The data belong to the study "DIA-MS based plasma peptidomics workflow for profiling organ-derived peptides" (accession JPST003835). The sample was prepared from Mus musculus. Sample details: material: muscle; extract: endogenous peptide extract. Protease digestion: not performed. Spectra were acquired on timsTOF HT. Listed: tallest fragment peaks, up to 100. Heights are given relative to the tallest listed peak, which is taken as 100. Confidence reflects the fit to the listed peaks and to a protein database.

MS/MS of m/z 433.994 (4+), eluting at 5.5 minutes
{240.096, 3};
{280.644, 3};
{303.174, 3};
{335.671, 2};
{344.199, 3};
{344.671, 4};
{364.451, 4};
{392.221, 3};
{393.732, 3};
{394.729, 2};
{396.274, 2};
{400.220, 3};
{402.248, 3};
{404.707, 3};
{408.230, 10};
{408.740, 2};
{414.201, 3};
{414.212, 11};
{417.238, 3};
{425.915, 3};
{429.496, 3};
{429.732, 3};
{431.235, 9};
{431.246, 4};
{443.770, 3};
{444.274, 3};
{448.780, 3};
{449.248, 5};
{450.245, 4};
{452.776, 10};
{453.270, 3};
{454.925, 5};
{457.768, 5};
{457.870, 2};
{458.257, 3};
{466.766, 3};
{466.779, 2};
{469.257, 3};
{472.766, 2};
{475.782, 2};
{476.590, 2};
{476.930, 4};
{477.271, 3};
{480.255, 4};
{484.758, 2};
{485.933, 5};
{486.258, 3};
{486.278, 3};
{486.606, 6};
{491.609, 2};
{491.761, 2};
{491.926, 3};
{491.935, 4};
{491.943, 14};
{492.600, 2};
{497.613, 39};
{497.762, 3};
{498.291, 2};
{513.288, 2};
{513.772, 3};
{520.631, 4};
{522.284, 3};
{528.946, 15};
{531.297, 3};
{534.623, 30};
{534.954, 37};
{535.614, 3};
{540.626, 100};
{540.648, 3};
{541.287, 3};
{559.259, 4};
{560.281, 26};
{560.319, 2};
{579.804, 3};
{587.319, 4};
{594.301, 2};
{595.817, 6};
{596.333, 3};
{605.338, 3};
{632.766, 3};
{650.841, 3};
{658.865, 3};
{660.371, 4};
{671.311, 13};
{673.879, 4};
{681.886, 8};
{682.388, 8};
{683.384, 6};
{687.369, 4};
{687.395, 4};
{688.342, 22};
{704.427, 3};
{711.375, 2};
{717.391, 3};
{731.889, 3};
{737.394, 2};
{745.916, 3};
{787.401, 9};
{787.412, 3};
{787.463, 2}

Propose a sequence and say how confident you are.
LEQYRKKVQEQQR
Certainty: secure, 99%
Close rivals: none in contention

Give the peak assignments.
280.644 is y4^2+; 303.174 is y2; 335.671 is y5-H2O^2+; 344.671 is y5^2+; 414.212 is y3-NH3; 429.496 is parent-H2O^4+; 429.732 is parent-NH3^4+; 431.235 is y3; 449.248 is y7-H2O^2+; 454.925 is y10^3+; 458.257 is y7^2+; 497.613 is y11^3+; 540.626 is y12^3+; 560.281 is y4; 671.311 is y5-NH3; 681.886 is y10^2+; 682.388 is y10^2+ isotope; 688.342 is y5; 737.394 is y11-NH3^2+; 745.916 is y11^2+; 787.401 is y6

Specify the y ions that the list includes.
y2, y3, y4, y5, y6, y7, y10, y11 and y12.

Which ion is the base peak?
Ion y12^3+ is the peak at m/z 540.626: the last 12 residues (EQYRKKVQEQQR), charge 3+.

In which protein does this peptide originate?
Svs2 protein (Semg1, Q3B802), residues 340 to 352; it is shared, with other genes numbering 1.